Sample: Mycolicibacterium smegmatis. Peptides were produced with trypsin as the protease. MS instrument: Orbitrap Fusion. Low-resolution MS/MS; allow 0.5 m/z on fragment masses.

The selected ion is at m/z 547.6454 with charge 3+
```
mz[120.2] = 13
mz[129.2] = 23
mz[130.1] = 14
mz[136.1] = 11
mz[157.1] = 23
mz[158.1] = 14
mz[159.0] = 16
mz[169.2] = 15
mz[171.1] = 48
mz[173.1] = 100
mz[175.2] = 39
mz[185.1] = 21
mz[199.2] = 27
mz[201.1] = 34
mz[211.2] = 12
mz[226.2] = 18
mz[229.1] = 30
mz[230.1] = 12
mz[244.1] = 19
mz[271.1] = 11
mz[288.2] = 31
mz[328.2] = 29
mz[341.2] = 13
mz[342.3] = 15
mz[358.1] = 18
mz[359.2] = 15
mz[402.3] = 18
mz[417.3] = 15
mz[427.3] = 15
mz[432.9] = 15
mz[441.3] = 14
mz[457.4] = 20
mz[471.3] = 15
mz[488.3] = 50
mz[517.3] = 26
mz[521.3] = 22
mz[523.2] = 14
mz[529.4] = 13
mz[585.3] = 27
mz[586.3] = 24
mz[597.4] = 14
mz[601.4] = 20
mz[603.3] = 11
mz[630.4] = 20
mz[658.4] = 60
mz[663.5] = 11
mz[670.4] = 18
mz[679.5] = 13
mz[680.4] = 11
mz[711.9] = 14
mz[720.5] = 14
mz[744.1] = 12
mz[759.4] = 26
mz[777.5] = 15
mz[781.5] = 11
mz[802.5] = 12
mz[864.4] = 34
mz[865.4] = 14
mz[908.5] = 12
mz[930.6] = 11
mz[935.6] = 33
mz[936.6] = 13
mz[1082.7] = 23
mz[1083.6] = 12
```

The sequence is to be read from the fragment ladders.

Precursor neutral mass is 1639.914 Da (m/z 547.6454, charge state 3+).

From the C-terminus, the y series, with water plus one proton (19.018) as its origin:
y1 175.2: +156.2 = R
y2 288.2: +113.0 = L/I
y3 417.3: +129.1 = E
y4 488.3: +71.0 = A
y5 601.4: +113.1 = L/I
y6 658.4: +57.0 = G
y7 759.4: +101.0 = T
Delta mass, final y ion to intact peptide (MH+): 881.5 = residues left unassigned

b series from the N-terminal end, starting value H+ (1.007):
b2 199.2: +198.2 = perhaps P + T, or V + V (order unknown)
b3 328.2: +129.0 = E
b4 427.3: +99.1 = V

Between the cleavages of b 427.3 and y 759.4, by the precursor mass: 455.2 = residues left unassigned

Sequence with mass gaps: [198.2]EV[455.2]TGLAELR. L is written for L/I.

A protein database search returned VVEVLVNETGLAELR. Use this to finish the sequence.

198.2: VV, 198.137 by calculation
455.2: LVNE, 455.238 by calculation
Peptide mass: 1639.914 Da (calculated).

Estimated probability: 99%
Peak annotations: 658.4 -> y6; 488.3 -> y4; 171.1 -> a2; 175.2 -> y1; 288.2 -> y2; 328.2 -> b3; 199.2 -> b2; 759.4 -> y7; 157.1 -> y1-H2O; 521.3 -> b10++; 601.4 -> y5; 427.3 -> b4; 471.3 -> y4-NH3; 417.3 -> y3; 432.9 -> b8-H2O++